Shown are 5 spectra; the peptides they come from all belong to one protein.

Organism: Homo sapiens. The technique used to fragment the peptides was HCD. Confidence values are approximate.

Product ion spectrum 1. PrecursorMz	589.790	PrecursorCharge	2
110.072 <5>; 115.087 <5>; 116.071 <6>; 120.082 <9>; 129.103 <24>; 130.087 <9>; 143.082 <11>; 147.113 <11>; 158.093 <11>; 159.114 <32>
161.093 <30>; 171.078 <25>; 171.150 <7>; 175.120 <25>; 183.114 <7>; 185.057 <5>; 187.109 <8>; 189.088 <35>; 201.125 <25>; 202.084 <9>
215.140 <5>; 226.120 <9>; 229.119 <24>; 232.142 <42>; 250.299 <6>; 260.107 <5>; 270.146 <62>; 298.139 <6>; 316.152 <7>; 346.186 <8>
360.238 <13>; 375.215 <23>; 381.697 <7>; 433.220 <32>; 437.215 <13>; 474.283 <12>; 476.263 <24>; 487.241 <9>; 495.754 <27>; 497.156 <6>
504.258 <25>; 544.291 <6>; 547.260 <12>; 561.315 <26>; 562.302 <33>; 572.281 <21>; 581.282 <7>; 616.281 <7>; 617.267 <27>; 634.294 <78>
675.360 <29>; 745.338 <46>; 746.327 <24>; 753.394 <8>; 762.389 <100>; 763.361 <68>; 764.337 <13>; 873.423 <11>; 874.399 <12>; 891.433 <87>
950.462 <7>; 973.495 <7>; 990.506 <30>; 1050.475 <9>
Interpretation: TSVESNSNGRK (strong)
Assignments:
110.072 <5> (?); 115.087 <5> (?); 116.071 <6> (?); 120.082 <9> (?); 129.103 <24> (y1-H2O); 130.087 <9> (y1-NH3); 143.082 <11> (?); 147.113 <11> (y1); 158.093 <11> (?); 159.114 <32> (internal SV-CO)
161.093 <30> (a2); 171.078 <25> (b2-H2O); 171.150 <7> (?); 175.120 <25> (?); 183.114 <7> (?); 185.057 <5> (?); 187.109 <8> (internal SV); 189.088 <35> (b2); 201.125 <25> (internal VE-CO); 202.084 <9> (internal SN)
215.140 <5> (?); 226.120 <9> (?); 229.119 <24> (internal VE); 232.142 <42> (?); 250.299 <6> (?); 260.107 <5> (?); 270.146 <62> (b3-H2O); 298.139 <6> (internal SVE-H2O); 316.152 <7> (internal SVE); 346.186 <8> (?)
360.238 <13> (y3); 375.215 <23> (?); 381.697 <7> (y7^2+); 433.220 <32> (?); 437.215 <13> (y8-H2O^2+); 474.283 <12> (y4); 476.263 <24> (?); 487.241 <9> (y9-NH3^2+); 495.754 <27> (y9^2+); 497.156 <6> (?)
504.258 <25> (?); 544.291 <6> (y5-NH3); 547.260 <12> (?); 561.315 <26> (y5); 562.302 <33> (?); 572.281 <21> (?); 581.282 <7> (prec-NH3^2+); 616.281 <7> (?); 617.267 <27> (?); 634.294 <78> (?)
675.360 <29> (y6); 745.338 <46> (?); 746.327 <24> (?); 753.394 <8> (?); 762.389 <100> (y7); 763.361 <68> (?); 764.337 <13> (?); 873.423 <11> (y8-H2O); 874.399 <12> (y8-NH3); 891.433 <87> (y8)
950.462 <7> (?); 973.495 <7> (?); 990.506 <30> (y9); 1050.475 <9> (?)

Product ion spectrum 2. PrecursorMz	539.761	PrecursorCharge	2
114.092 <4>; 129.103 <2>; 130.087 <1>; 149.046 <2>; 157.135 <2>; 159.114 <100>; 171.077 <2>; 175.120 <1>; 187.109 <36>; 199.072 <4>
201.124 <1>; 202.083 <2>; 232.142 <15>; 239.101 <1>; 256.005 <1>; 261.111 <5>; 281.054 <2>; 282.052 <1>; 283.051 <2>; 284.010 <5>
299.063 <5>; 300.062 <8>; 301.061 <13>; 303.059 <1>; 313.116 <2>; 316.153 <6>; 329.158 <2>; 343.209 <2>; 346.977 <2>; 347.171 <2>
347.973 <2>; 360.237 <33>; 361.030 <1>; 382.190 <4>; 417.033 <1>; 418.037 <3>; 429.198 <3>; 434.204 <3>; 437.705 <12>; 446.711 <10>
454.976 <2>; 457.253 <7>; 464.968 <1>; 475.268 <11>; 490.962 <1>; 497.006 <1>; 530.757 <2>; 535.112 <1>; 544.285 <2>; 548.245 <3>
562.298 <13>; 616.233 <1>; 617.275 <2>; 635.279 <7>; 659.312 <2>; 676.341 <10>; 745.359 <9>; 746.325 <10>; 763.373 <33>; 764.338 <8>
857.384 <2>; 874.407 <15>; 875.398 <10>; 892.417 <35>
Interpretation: SVESNSN(deam)GRK (very strong)
Assignments:
114.092 <4> (?); 129.103 <2> (y1-H2O); 130.087 <1> (y1-NH3); 149.046 <2> (?); 157.135 <2> (?); 159.114 <100> (a2); 171.077 <2> (?); 175.120 <1> (?); 187.109 <36> (b2); 199.072 <4> (?)
201.124 <1> (?); 202.083 <2> (internal SN); 232.142 <15> (?); 239.101 <1> (?); 256.005 <1> (?); 261.111 <5> (?); 281.054 <2> (?); 282.052 <1> (?); 283.051 <2> (?); 284.010 <5> (?)
299.063 <5> (?); 300.062 <8> (?); 301.061 <13> (?); 303.059 <1> (?); 313.116 <2> (?); 316.153 <6> (b3); 329.158 <2> (internal N(deam)GR); 343.209 <2> (y3-NH3); 346.977 <2> (?); 347.171 <2> (?)
347.973 <2> (?); 360.237 <33> (y3); 361.030 <1> (?); 382.190 <4> (y7^2+); 417.033 <1> (?); 418.037 <3> (?); 429.198 <3> (?); 434.204 <3> (?); 437.705 <12> (y8-H2O^2+); 446.711 <10> (y8^2+)
454.976 <2> (?); 457.253 <7> (y4-H2O); 464.968 <1> (?); 475.268 <11> (y4); 490.962 <1> (?); 497.006 <1> (?); 530.757 <2> (prec-H2O^2+); 535.112 <1> (?); 544.285 <2> (y5-H2O); 548.245 <3> (?)
562.298 <13> (y5); 616.233 <1> (?); 617.275 <2> (?); 635.279 <7> (?); 659.312 <2> (y6-NH3); 676.341 <10> (y6); 745.359 <9> (y7-H2O); 746.325 <10> (?); 763.373 <33> (y7); 764.338 <8> (?)
857.384 <2> (?); 874.407 <15> (y8-H2O); 875.398 <10> (y8-NH3); 892.417 <35> (y8)

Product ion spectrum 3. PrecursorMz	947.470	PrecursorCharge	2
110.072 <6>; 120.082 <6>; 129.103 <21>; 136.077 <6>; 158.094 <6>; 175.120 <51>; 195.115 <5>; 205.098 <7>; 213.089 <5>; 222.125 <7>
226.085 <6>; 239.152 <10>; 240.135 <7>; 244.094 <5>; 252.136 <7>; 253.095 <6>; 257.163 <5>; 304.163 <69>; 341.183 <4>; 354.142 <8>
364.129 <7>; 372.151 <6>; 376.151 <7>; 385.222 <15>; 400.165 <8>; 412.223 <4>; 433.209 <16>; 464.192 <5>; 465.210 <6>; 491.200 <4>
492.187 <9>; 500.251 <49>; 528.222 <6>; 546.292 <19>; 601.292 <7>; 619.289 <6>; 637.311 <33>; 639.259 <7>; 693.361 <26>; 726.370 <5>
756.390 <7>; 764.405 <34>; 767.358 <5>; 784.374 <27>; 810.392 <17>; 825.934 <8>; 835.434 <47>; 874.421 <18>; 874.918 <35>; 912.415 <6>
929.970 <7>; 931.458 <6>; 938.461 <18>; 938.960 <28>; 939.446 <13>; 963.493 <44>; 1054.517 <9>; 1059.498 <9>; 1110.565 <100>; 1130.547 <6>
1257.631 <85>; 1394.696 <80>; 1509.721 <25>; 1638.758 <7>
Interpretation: KQQDHFFQAAFLEER (very strong)
Assignments:
110.072 <6> (immonium H); 120.082 <6> (immonium F); 129.103 <21> (?); 136.077 <6> (?); 158.094 <6> (y1-NH3); 175.120 <51> (y1); 195.115 <5> (?); 205.098 <7> (?); 213.089 <5> (?); 222.125 <7> (?)
226.085 <6> (?); 239.152 <10> (b2-H2O); 240.135 <7> (b2-NH3); 244.094 <5> (internal QD); 252.136 <7> (?); 253.095 <6> (internal DH); 257.163 <5> (b2); 304.163 <69> (y2); 341.183 <4> (?); 354.142 <8> (?)
364.129 <7> (?); 372.151 <6> (internal QQD); 376.151 <7> (?); 385.222 <15> (b3); 400.165 <8> (internal DHF); 412.223 <4> (?); 433.209 <16> (y3); 464.192 <5> (?); 465.210 <6> (?); 491.200 <4> (?)
492.187 <9> (?); 500.251 <49> (b4); 528.222 <6> (internal QDHF); 546.292 <19> (y4); 601.292 <7> (b10^2+); 619.289 <6> (?); 637.311 <33> (b5); 639.259 <7> (?); 693.361 <26> (y5); 726.370 <5> (?)
756.390 <7> (?); 764.405 <34> (y6); 767.358 <5> (b6-NH3); 784.374 <27> (b6); 810.392 <17> (y13-H2O^2+); 825.934 <8> (?); 835.434 <47> (y7); 874.421 <18> (y14-H2O^2+); 874.918 <35> (y14-NH3^2+); 912.415 <6> (?)
929.970 <7> (?); 931.458 <6> (b7); 938.461 <18> (prec-H2O^2+); 938.960 <28> (prec-NH3^2+); 939.446 <13> (?); 963.493 <44> (y8); 1054.517 <9> (?); 1059.498 <9> (b8); 1110.565 <100> (y9); 1130.547 <6> (b9)
1257.631 <85> (y10); 1394.696 <80> (y11); 1509.721 <25> (y12); 1638.758 <7> (?)

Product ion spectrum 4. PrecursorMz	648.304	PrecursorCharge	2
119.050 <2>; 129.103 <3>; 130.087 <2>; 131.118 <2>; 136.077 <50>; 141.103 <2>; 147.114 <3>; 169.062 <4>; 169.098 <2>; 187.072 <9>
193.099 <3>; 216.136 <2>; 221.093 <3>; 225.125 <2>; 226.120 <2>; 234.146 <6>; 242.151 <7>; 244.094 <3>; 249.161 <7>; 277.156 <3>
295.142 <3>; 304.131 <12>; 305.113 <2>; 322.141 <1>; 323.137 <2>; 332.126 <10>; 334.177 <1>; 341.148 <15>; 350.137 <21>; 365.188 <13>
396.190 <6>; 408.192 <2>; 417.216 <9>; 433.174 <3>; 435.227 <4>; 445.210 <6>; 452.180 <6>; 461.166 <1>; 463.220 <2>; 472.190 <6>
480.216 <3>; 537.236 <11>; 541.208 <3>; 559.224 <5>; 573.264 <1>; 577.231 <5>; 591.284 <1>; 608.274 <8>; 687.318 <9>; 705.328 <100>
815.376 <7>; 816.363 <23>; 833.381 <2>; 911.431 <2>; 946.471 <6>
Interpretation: EGYLQPAGDMSK (very strong)
Assignments:
119.050 <2> (?); 129.103 <3> (y1-H2O); 130.087 <2> (y1-NH3); 131.118 <2> (?); 136.077 <50> (immonium Y); 141.103 <2> (internal PA-CO); 147.114 <3> (y1); 169.062 <4> (b2-H2O); 169.098 <2> (internal PA); 187.072 <9> (b2)
193.099 <3> (internal GY-CO); 216.136 <2> (y2-H2O); 221.093 <3> (internal GY); 225.125 <2> (?); 226.120 <2> (internal QP); 234.146 <6> (y2); 242.151 <7> (internal LQ); 244.094 <3> (internal AGD); 249.161 <7> (internal YL-CO); 277.156 <3> (internal YL)
295.142 <3> (?); 304.131 <12> (?); 305.113 <2> (?); 322.141 <1> (a3); 323.137 <2> (?); 332.126 <10> (b3-H2O); 334.177 <1> (internal GYL); 341.148 <15> (internal PAGD); 350.137 <21> (b3); 365.188 <13> (y3)
396.190 <6> (?); 408.192 <2> (y8-H2O^2+); 417.216 <9> (?); 433.174 <3> (?); 435.227 <4> (a4); 445.210 <6> (b4-H2O); 452.180 <6> (?); 461.166 <1> (?); 463.220 <2> (b4); 472.190 <6> (internal PAGDM)
480.216 <3> (y4); 537.236 <11> (y5); 541.208 <3> (?); 559.224 <5> (internal PAGDMS); 573.264 <1> (b5-H2O); 577.231 <5> (?); 591.284 <1> (b5); 608.274 <8> (y6); 687.318 <9> (y7-H2O); 705.328 <100> (y7)
815.376 <7> (y8-H2O); 816.363 <23> (y8-NH3); 833.381 <2> (y8); 911.431 <2> (?); 946.471 <6> (y9)

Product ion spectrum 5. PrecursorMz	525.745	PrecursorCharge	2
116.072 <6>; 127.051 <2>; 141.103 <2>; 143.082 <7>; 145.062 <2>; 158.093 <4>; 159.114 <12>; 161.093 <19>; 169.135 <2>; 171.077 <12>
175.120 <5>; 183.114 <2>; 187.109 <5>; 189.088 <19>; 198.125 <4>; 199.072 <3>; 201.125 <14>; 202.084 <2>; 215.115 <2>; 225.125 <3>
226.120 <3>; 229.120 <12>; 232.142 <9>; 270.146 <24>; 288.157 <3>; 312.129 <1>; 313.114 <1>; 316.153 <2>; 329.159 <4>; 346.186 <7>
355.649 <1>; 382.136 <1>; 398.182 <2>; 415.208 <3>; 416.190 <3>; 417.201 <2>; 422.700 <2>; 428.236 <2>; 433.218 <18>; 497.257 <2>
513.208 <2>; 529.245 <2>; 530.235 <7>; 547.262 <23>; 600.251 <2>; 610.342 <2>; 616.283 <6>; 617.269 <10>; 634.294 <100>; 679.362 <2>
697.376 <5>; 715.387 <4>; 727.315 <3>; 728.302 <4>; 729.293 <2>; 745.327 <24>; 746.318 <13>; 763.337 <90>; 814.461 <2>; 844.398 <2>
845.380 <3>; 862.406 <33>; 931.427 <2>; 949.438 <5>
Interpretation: TSVESNSNGR (very strong)
Assignments:
116.072 <6> (?); 127.051 <2> (?); 141.103 <2> (?); 143.082 <7> (?); 145.062 <2> (?); 158.093 <4> (y1-NH3); 159.114 <12> (internal SV-CO); 161.093 <19> (a2); 169.135 <2> (?); 171.077 <12> (b2-H2O)
175.120 <5> (y1); 183.114 <2> (?); 187.109 <5> (internal SV); 189.088 <19> (b2); 198.125 <4> (?); 199.072 <3> (?); 201.125 <14> (internal VE-CO); 202.084 <2> (internal SN); 215.115 <2> (y2-NH3); 225.125 <3> (?)
226.120 <3> (?); 229.120 <12> (internal VE); 232.142 <9> (y2); 270.146 <24> (b3-H2O); 288.157 <3> (b3); 312.129 <1> (?); 313.114 <1> (?); 316.153 <2> (internal SVE); 329.159 <4> (y3-NH3); 346.186 <7> (y3)
355.649 <1> (?); 382.136 <1> (?); 398.182 <2> (?); 415.208 <3> (y4-H2O); 416.190 <3> (y4-NH3); 417.201 <2> (b4); 422.700 <2> (y8-H2O^2+); 428.236 <2> (?); 433.218 <18> (y4); 497.257 <2> (?)
513.208 <2> (?); 529.245 <2> (?); 530.235 <7> (y5-NH3); 547.262 <23> (y5); 600.251 <2> (?); 610.342 <2> (?); 616.283 <6> (y6-H2O); 617.269 <10> (y6-NH3); 634.294 <100> (y6); 679.362 <2> (?)
697.376 <5> (?); 715.387 <4> (?); 727.315 <3> (?); 728.302 <4> (?); 729.293 <2> (?); 745.327 <24> (y7-H2O); 746.318 <13> (?); 763.337 <90> (y7); 814.461 <2> (?); 844.398 <2> (y8-H2O)
845.380 <3> (y8-NH3); 862.406 <33> (y8); 931.427 <2> (y9-H2O); 949.438 <5> (y9)

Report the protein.
Pleckstrin (PLEK, P08567).

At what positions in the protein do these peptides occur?
KQQDHFFQAAFLEER (75-89), EGYLQPAGDMSK (187-198), TSVESNSNGR (298-307), TSVESNSNGRK (298-308), SVESNSNGRK (299-308).

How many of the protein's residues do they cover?
covered=38; length=350 residues; coverage=11%